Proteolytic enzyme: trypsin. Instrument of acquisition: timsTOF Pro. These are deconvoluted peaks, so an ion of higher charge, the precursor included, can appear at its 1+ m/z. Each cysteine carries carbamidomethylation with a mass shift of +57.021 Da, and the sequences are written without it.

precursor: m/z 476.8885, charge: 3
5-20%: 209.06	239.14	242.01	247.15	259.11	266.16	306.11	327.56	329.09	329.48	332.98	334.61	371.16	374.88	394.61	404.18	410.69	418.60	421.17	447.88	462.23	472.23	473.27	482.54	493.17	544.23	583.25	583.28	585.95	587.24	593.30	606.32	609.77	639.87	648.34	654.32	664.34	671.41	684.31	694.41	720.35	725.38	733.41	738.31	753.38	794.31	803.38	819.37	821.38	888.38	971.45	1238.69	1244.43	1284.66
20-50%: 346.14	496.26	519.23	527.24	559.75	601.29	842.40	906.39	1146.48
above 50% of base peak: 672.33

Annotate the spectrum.
y6 (672.33), y8 (906.39), y8-CH4SO (842.40), y5 (601.29), y9^2 (527.24), y7 (819.37), y6-H2O (654.32), y2-H2O (266.16), y10-NH3^2 (583.25), y5-H2O (583.28), SM[Oxidation]A internal (306.11), y8-H2O (888.38), b2 (247.15)

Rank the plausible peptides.
FVEFSM[Oxidation]ASETHK
Confidence in the match: almost certain, 99%

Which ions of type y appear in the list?
y5, y6, y7, y8 and y9.

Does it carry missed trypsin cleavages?
The peptide contains none.

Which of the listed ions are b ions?
b2.

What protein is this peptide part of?
Poly(U)-binding-splicing factor PUF60 (Puf60, Q3UEB3), residues 521 to 532.